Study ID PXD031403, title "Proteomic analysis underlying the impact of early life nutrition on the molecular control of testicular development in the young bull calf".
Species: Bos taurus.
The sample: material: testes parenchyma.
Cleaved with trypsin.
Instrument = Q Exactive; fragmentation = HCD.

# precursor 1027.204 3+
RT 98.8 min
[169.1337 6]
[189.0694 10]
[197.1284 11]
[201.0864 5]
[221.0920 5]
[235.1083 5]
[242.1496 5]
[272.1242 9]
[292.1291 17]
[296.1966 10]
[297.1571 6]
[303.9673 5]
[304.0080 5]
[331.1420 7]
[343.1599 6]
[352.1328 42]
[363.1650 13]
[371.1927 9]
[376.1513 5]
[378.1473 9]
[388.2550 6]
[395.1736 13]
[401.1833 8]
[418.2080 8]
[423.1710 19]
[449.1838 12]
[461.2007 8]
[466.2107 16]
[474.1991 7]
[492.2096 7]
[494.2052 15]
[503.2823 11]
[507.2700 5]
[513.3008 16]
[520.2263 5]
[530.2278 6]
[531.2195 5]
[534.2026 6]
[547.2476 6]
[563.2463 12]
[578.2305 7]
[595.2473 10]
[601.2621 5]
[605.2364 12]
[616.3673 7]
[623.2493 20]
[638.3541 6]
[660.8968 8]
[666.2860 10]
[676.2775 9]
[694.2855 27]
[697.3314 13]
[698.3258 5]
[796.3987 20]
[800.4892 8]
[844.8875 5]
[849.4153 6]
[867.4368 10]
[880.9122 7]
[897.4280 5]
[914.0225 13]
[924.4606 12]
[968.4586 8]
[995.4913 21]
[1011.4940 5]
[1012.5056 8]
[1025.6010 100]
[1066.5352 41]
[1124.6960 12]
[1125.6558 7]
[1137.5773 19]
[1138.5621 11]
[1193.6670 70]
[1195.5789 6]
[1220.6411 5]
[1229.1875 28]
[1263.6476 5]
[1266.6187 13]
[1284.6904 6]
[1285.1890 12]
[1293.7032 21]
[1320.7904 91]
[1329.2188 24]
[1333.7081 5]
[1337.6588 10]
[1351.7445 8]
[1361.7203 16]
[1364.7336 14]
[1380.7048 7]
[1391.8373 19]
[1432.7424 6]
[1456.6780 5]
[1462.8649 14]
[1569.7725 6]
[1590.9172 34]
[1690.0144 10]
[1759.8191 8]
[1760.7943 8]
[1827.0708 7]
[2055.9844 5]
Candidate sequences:
1. MGYAAEAPYDAIHVGAAAPVVPQALIDQLK (confident)
Elemental formula: C140H219N35O41S
Matched intensity: 66%
Bond coverage: 17 of 29
Taxon: Bos taurus
Order taken from the database: M1-G2, P8-I12, G15-A16, P19-V21, P22-Q23, A24-L25, Q28-K30
Identified fragments: 388.2550 = y3; 503.2823 = y4; 616.3673 = y5; 800.4892 = y7; 1025.6010 = y9; 513.3008 = y9++; 1320.7904 = y12; 660.8968 = y12++; 1391.8373 = y13; 1462.8649 = y14; 1590.9172 = y16; 1690.0144 = y17; 1827.0708 = y18; 914.0225 = y18++; 1193.6670 = y23++; 1229.1875 = y24++; 1293.7032 = y25++; 1329.2188 = y26++; 1364.7336 = y27++; 189.0694 = b2; 352.1328 = b3; 423.1710 = b4; 494.2052 = b5; 623.2493 = b6; 694.2855 = b7; 844.8875 = b17++; 1759.8191 = b18; 1284.6904 = y25-H2O++; 1285.1890 = y25-NH3++; 605.2364 = b6-H2O; 676.2775 = b7-H2O; 1337.6588 = b27-H2O++; 395.1736 = a4; 466.2107 = a5; 169.1337 = internal PV-CO; 197.1284 = internal PV; 201.0864 = internal AE; 221.0920 = internal GY; 235.1083 = internal YA; 242.1496 = internal QL; 272.1242 = internal AAE; 292.1291 = internal GYA; 296.1966 = internal PVV; 297.1571 = internal PQA; 343.1599 = internal AAEA; 363.1650 = internal GYAA; 376.1513 = internal PYD; 461.2007 = internal EAPY; 638.3541 = internal PQALID; 697.3314 = internal PYDAIH